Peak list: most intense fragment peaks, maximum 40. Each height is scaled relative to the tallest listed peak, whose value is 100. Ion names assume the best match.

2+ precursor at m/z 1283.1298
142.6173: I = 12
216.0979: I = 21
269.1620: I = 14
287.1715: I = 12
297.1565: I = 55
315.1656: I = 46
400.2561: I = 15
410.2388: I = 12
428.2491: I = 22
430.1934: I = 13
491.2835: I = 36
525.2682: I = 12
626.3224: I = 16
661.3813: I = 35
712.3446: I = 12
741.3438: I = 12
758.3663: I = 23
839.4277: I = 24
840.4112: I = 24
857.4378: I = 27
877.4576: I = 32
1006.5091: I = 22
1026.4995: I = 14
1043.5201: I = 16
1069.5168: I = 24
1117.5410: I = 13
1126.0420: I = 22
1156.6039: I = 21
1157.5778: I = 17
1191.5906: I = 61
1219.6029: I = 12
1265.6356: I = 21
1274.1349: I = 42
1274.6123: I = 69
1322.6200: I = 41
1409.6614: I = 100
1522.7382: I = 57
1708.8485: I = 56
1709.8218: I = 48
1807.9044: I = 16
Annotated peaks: 491.2835 = y4+ | 661.3813 = y6+ | 877.4576 = y8+ | 1006.5091 = y9+ | 1191.5906 = y11+ | 1322.6200 = y12+ | 1409.6614 = y13+ | 1522.7382 = y14+ | 1708.8485 = y15+ | 1807.9044 = y16+ | 1069.5168 = y19++ | 1126.0420 = y20++ | 216.0979 = b3+ | 315.1656 = b4+ | 428.2491 = b5+ | 758.3663 = b8+ | 857.4378 = b9+ | 1043.5201 = b10+ | 1156.6039 = b11+ | 1117.5410 = y10-NH3+ | 297.1565 = b4-H2O+ | 410.2388 = b5-H2O+ | 525.2682 = b6-NH3+ | 626.3224 = b7-NH3+ | 741.3438 = b8-NH3+ | 839.4277 = b9-H2O+ | 840.4112 = b9-NH3+ | 1026.4995 = b10-NH3+ | 287.1715 = a4+ | 400.2561 = a5+ | 1274.1349 = precursor-H2O++ | 1274.6123 = precursor-NH3++ | 430.1934 = int(NTDV)
Interpretation: GASVINTDVWLSMGQESEGLSKEK
Confidence in the match: 99%
Other contenders: nothing close
Modified residues: none
Chemical formula: C109H177N29O40S
Theoretical neutral mass: 2564.2428 Da
Precursor mass error: +0.9 ppm
Share of listed intensity explained: 88%
Protein's organism: Akkermansia muciniphila

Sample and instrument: The material is from Akkermansia muciniphila ATCC BAA-835. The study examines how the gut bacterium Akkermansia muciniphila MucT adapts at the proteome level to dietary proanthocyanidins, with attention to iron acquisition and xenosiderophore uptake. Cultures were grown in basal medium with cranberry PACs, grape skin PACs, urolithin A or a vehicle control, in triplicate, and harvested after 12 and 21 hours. Sample conditions: strain: MucT (ATCC BAA-835); material: cells; medium: basal medium; treatment: vehicle control; time: 12 h. Digestion enzyme: trypsin. Recorded with HCD fragmentation (instrument: Orbitrap Exploris 480).